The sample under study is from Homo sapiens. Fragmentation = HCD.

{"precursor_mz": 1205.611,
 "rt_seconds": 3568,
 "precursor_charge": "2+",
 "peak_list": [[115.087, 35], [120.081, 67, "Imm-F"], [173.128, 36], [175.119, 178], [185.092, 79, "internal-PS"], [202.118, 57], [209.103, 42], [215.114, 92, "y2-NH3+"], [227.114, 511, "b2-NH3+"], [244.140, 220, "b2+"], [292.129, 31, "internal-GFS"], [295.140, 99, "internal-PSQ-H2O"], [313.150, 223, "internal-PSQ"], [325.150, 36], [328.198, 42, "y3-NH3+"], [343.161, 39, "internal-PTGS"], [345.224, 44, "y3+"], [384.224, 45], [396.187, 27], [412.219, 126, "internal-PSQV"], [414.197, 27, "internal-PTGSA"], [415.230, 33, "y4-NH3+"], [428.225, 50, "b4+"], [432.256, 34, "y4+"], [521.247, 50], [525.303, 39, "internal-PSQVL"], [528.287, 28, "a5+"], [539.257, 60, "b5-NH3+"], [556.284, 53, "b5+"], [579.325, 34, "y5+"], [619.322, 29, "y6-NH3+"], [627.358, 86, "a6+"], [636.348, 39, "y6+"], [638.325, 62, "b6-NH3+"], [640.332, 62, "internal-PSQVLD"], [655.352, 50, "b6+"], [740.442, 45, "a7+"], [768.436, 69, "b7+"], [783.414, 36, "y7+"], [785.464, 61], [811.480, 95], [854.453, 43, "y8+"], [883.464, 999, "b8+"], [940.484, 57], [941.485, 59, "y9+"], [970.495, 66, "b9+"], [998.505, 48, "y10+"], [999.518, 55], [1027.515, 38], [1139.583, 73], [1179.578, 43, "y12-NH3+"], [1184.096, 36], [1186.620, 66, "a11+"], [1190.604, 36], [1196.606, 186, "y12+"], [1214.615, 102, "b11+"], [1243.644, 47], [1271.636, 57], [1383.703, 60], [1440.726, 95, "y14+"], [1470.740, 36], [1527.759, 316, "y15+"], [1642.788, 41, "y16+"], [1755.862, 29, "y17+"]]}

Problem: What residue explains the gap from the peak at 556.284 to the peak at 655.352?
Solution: The gap equals 99.068 and corresponds to valine (V), which has a residue mass of 99.068.

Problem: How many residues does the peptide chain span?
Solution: Its length is 23 residues.

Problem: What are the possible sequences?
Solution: SRPSQVLDSPFPTGSAFGFSLRG
Match confidence: 99%
Other candidates: -